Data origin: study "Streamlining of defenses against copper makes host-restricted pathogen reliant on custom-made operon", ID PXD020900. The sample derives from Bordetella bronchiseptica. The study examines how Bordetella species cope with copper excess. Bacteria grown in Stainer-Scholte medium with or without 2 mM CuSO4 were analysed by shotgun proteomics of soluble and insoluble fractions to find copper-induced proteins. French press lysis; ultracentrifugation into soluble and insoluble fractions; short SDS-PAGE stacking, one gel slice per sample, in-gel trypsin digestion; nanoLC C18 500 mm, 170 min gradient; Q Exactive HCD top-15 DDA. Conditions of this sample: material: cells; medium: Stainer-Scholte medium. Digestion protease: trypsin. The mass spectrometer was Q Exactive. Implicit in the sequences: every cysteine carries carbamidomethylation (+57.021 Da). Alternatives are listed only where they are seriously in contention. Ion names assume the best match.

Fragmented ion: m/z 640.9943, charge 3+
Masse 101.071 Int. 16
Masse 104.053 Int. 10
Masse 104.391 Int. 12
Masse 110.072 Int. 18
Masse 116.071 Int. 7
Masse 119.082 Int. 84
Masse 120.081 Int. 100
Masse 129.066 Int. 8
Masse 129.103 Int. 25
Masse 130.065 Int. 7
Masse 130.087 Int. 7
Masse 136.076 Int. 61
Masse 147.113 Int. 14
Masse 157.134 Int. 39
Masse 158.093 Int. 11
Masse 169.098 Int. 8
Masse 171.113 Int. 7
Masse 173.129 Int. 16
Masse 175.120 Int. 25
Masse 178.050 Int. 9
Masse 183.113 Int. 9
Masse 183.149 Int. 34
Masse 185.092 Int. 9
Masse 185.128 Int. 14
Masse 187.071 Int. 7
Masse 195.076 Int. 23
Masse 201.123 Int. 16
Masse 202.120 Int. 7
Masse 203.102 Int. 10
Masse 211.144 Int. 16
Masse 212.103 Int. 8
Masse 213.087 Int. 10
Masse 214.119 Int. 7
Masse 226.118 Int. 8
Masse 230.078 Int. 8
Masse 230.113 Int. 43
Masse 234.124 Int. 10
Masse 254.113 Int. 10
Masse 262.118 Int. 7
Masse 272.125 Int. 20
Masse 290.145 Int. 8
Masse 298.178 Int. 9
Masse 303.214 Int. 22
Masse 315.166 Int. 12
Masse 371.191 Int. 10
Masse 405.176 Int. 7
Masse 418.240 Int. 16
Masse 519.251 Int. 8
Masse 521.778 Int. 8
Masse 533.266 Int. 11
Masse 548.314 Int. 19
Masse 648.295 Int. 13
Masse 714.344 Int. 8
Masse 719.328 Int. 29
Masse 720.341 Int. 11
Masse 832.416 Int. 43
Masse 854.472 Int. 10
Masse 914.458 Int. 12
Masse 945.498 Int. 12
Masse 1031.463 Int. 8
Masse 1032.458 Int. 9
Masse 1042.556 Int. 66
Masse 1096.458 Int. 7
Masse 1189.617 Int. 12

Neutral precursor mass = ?
Take the m/z, subtract 1.00728, multiply what remains by 3, and you get 1919.961 Da.

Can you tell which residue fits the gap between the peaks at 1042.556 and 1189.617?
The gap is 147.061, which matches phenylalanine (F), residue mass 147.068.

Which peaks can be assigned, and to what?
m/z 147.113: y(1) +K
m/z 303.214: y(2) +R
m/z 418.240: y(3) +D
m/z 533.266: y(4) +D
m/z 648.295: y(5) +D
m/z 719.328: y(6) +A
m/z 832.416: y(7) +L
m/z 945.498: y(8) +I
m/z 1042.556: y(9) +P
m/z 521.778: y(9)²⁺
m/z 1189.617: y(10) +F
m/z 230.113: b(2) +TQ
m/z 129.103: y(1)-H2O
m/z 130.087: y(1)-NH3
m/z 212.103: b(2)-H2O
m/z 213.087: b(2)-NH3
m/z 714.344: b(7)-H2O
m/z 202.120: a(2)
m/z 315.166: TVN internal
m/z 101.071: Q immonium
m/z 120.081: F immonium

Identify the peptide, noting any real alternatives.
TQSTTVNFPILADDDRK
Reliability: 0.99

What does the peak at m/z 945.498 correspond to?
The ion observed at m/z 945.498 is y(8). It represents the last 8 residues (ILADDDRK), charge 1+.